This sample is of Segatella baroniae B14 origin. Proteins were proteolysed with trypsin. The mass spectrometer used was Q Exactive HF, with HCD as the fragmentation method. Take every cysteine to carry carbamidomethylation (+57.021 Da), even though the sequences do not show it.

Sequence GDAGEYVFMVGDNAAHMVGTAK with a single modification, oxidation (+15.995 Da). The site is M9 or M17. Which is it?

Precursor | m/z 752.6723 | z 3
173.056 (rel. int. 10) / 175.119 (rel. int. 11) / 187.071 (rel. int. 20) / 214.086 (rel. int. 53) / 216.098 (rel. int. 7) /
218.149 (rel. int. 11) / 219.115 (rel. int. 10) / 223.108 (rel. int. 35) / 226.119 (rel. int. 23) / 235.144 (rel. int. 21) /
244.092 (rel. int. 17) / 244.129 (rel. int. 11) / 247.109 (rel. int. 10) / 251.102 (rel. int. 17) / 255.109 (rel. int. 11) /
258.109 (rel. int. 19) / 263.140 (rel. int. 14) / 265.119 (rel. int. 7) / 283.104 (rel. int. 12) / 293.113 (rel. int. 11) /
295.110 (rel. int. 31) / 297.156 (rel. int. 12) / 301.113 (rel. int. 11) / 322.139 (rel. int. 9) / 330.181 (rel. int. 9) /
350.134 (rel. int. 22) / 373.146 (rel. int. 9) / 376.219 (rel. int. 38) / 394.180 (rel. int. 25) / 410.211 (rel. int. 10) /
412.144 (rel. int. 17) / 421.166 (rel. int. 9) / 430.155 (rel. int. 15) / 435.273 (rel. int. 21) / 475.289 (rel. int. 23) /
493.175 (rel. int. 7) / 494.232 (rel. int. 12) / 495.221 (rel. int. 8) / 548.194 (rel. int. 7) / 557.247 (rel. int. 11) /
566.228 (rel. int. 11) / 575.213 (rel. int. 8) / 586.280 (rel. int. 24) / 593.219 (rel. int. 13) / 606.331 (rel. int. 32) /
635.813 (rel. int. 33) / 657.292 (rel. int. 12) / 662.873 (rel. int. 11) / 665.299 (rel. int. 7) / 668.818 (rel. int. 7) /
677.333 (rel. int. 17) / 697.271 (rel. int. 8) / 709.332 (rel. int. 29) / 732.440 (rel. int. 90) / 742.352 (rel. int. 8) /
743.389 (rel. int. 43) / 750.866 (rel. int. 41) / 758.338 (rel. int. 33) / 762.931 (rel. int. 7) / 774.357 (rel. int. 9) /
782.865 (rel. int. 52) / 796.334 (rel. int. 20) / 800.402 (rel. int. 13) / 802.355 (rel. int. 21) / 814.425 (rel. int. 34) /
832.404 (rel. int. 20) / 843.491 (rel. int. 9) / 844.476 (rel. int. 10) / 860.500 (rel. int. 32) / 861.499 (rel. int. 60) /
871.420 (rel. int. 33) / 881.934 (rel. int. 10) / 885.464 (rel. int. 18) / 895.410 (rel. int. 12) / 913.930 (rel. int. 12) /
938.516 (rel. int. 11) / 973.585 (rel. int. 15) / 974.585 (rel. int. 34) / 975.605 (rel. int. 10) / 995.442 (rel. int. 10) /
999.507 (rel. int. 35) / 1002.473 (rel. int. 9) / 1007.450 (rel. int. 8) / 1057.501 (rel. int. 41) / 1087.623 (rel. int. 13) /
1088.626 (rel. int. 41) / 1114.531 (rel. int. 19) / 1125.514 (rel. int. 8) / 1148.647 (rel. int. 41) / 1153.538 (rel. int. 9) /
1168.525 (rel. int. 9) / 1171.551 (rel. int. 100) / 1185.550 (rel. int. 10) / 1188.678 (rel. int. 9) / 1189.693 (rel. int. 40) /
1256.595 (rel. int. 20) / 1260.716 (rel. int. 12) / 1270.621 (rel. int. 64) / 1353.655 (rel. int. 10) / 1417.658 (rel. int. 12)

The site is M9: GDAGEYVFM[Oxidation]VGDNAAHMVGTAK. What is seen for y7 at 743.389, y12 at 1171.551 and y13 at 1270.621 fits M9 and does not fit M17.

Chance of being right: 99%
Peak annotations: {"173.06": "b2", "216.10": "a3", "218.15": "y2", "244.09": "b3", "258.11": "internal AGE", "283.10": "b4-H2O", "301.11": "b4", "350.13": "internal GEY", "376.22": "y4", "394.18": "internal VFM[Oxidation]", "412.14": "b5-H2O", "430.16": "b5", "475.29": "y5", "557.25": "internal YVFM[Oxidation]", "575.21": "b6-H2O", "586.28": "y12++", "593.22": "b6", "606.33": "y6", "635.81": "y13++", "677.33": "y14-CH4SO++", "709.33": "y14++", "743.39": "y7", "750.87": "y15-CH4SO++", "774.36": "y15-NH3++", "782.87": "y15++", "800.40": "y16-CH4SO++", "814.43": "y8", "832.40": "y16++", "881.93": "y17-CH4SO++", "885.46": "y9", "913.93": "y17++", "999.51": "y10", "1114.53": "y11", "1153.54": "y12-H2O", "1171.55": "y12", "1270.62": "y13", "1353.66": "y14-CH4SO", "1417.66": "y14"}
Probable co-eluting peptide: AATATNLQPTVLFR (2+), giving y1 175.12, b3 244.13, y3 435.27, y6 732.44, y7 860.50, y8 973.59, y9 1087.62, y10 1188.68